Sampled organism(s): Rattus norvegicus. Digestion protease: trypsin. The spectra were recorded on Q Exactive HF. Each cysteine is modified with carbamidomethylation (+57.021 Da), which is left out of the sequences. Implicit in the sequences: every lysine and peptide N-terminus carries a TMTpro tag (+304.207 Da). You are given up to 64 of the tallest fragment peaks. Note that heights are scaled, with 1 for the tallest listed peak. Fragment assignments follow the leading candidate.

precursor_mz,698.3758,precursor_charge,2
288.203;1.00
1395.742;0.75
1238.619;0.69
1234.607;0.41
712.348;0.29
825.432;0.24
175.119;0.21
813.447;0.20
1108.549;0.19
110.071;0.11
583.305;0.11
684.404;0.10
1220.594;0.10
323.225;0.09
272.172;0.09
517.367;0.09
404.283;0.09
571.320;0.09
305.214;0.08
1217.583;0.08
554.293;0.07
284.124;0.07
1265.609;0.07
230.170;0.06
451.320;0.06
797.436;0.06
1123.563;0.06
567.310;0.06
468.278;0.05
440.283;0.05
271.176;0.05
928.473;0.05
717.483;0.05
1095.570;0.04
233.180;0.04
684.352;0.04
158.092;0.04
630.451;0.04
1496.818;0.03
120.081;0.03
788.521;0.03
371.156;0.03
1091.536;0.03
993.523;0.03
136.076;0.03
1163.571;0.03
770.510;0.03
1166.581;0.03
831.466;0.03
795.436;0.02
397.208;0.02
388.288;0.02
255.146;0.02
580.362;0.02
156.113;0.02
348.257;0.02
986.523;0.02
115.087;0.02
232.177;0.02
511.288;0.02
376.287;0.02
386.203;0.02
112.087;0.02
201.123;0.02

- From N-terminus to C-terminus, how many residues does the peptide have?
  A total of 9 residues.

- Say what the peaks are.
  y1+ 175.12, y2+ 288.20, y5+ 571.32, y6+ 684.40, y7+ 813.45, y8+ 928.47, b1+ 468.28, b2+ 583.31, b3+ 712.35, b4+ 825.43, b6+ 993.52, b7+ 1108.55, y1-NH3+ 158.09, y2-NH3+ 271.18, y3-NH3+ 386.20, y5-NH3+ 554.29, y7-H2O+ 795.44, a1+ 440.28, a3+ 684.35, a4+ 797.44, precursor+ 1395.74, internal PAD 284.12, internal IPAD 397.21, imm R-NH3 112.09, imm Y 136.08, intact tag 305.21

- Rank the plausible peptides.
  #1 YDEIPADLR (secure)